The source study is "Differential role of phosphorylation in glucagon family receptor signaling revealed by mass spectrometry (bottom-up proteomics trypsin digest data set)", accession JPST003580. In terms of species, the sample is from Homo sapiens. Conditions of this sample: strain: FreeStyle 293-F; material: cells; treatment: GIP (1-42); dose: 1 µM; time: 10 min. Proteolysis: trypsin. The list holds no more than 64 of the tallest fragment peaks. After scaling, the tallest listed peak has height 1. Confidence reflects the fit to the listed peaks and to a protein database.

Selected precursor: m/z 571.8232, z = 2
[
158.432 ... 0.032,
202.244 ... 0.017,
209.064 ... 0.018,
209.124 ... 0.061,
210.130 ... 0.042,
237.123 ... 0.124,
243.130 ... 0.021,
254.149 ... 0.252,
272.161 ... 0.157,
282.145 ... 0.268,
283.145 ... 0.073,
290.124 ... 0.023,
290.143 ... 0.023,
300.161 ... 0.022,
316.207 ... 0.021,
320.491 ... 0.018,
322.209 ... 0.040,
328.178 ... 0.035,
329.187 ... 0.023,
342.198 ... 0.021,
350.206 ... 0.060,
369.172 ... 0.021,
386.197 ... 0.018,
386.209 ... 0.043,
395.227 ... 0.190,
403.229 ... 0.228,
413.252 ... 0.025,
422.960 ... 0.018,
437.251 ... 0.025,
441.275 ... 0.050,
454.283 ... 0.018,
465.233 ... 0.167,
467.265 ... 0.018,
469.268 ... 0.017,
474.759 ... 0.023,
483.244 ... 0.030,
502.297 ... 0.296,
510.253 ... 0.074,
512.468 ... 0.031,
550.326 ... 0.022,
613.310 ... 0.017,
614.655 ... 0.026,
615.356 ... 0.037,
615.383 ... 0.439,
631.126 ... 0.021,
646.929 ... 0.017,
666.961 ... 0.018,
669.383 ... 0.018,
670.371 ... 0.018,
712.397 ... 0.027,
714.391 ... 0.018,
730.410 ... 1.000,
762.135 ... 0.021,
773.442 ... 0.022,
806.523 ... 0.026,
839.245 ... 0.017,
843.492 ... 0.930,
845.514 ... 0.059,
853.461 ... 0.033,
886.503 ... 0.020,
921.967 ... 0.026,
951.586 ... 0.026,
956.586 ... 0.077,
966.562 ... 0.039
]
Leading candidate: [+57.0215]-EIIDLVLDR [60%]; or E[+57.0215]IIDLVLDR [25%]
Fragment assignments under the best match:
m/z 272.161: a2+
m/z 282.145: b2-H2O+
m/z 290.143: y2+
m/z 386.209: y3-NH3+
m/z 395.227: b3-H2O+
m/z 403.229: y3+
m/z 502.297: y4+
m/z 510.253: b4-H2O+
m/z 615.383: y5+
m/z 712.397: y6-H2O+
m/z 730.410: y6+
m/z 843.492: y7+
m/z 956.586: y8+